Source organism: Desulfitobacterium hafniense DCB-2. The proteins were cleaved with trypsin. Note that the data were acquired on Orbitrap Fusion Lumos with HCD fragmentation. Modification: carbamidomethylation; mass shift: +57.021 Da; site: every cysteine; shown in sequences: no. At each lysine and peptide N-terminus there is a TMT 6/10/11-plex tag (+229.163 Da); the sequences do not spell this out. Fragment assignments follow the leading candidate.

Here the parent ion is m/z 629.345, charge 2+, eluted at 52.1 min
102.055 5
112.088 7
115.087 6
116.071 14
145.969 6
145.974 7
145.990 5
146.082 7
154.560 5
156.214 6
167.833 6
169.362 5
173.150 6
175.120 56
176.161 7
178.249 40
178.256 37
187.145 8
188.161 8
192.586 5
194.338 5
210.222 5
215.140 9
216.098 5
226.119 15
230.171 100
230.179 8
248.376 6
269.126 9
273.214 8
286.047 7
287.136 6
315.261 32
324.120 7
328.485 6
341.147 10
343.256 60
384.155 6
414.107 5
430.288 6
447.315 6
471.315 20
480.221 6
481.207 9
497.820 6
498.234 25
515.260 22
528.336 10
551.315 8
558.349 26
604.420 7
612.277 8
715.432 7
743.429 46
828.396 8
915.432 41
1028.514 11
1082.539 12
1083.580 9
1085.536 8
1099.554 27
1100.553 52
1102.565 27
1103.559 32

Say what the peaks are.
112.088 R-NH3 immonium; 175.120 y1+; 230.171 tag ion; 269.126 int. SQA-H2O; 287.136 int. SQA; 315.261 a1+; 341.147 int. PQD; 343.256 b1+; 430.288 b2+; 498.234 y4-NH3+; 515.260 y4+; 558.349 b3+; 612.277 y5-NH3+; 715.432 a5+; 743.429 b5+; 828.396 y7+; 915.432 y8+

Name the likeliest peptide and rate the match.
LSQANPQDR
Match probability: 98%
Close rivals: none in contention

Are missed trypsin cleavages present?
Missed sites: 0.

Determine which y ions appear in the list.
y1, y4, y7 and y8.

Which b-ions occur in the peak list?
b1, b2, b3 and b5.